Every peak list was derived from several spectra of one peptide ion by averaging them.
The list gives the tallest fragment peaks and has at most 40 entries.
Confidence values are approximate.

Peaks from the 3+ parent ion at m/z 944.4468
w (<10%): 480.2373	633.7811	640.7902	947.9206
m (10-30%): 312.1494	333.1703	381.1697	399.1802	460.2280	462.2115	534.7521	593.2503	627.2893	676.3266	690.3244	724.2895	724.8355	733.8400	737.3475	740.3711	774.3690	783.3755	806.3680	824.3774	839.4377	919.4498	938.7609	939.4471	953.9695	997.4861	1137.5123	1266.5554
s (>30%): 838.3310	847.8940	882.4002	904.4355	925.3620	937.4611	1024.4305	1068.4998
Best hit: VHQTGDVSLMPDVSVELVSNMMEEGK
Conf.: 0.99
Also possible: none
Modified residues: none | Molecular formula: C118H195N31O43S3 | Theoretical neutral mass: 2830.3187 Da | Matched intensity: 93%
Fragment annotation:
312.1494 PDV internal
333.1703 y3
399.1802 PDVS internal
460.2280 b9-H2O++
462.2115 y4
534.7521 b10++
593.2503 y5
627.2893 PDVSVE internal
633.7811 y11++
640.7902 b12++
690.3244 b13++
724.2895 y6
724.8355 b14-H2O++
733.8400 b14++
737.3475 b7
774.3690 b15-H2O++
783.3755 b15++
806.3680 b8-H2O
824.3774 b8
838.3310 y7
847.8940 b16++
882.4002 y16++
904.4355 b17++
919.4498 b9-H2O
925.3620 y8
937.4611 b9
938.7609 precursor-NH3+++
947.9206 y17++
953.9695 b18++
997.4861 b19++
1024.4305 y9
1068.4998 b10
1137.5123 y10
1266.5554 y11

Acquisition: Species: Zea mays. The technique used to fragment the peptides was CID.